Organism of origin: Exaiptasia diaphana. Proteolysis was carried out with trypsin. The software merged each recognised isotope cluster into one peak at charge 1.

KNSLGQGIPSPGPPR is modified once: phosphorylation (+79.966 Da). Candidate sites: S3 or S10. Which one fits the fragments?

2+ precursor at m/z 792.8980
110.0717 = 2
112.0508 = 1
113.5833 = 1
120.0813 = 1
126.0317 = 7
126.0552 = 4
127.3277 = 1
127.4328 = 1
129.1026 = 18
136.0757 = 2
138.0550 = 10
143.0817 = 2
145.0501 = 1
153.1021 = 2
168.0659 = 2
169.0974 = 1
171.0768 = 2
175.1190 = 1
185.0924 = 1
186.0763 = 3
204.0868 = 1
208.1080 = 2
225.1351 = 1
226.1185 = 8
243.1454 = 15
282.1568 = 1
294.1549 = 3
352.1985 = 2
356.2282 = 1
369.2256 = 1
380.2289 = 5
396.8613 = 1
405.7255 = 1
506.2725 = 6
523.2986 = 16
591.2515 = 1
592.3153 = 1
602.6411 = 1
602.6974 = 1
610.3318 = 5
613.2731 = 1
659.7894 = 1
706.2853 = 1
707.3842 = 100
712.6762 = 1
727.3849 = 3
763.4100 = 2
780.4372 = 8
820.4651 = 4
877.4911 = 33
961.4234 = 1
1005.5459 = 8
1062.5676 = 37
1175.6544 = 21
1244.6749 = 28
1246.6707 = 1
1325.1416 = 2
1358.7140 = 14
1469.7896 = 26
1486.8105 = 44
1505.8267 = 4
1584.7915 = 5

Localized to S3: KNS(+79.97)LGQGIPSPGPPR. A modification at S3 accounts for y7 at 707.3842, y11 at 1062.5676 and y12 at 1175.6544, whereas one at S10 does not.

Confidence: almost certain, 99%
Peak labels: 175.1190 = y1, 185.0924 = internal-PS, 225.1351 = b2-H2O, 226.1185 = b2-NH3, 243.1454 = b2, 352.1985 = y3-NH3, 369.2256 = y3, 506.2725 = y5-NH3, 523.2986 = y5, 592.3153 = y6-H2O, 610.3318 = y6, 707.3842 = y7, 780.4372 = b8-H3PO4, 820.4651 = y8, 877.4911 = y9, 1005.5459 = y10, 1062.5676 = y11, 1175.6544 = y12, 1244.6749 = y13-H3PO4, 1358.7140 = y14-H3PO4, 1584.7915 = precursor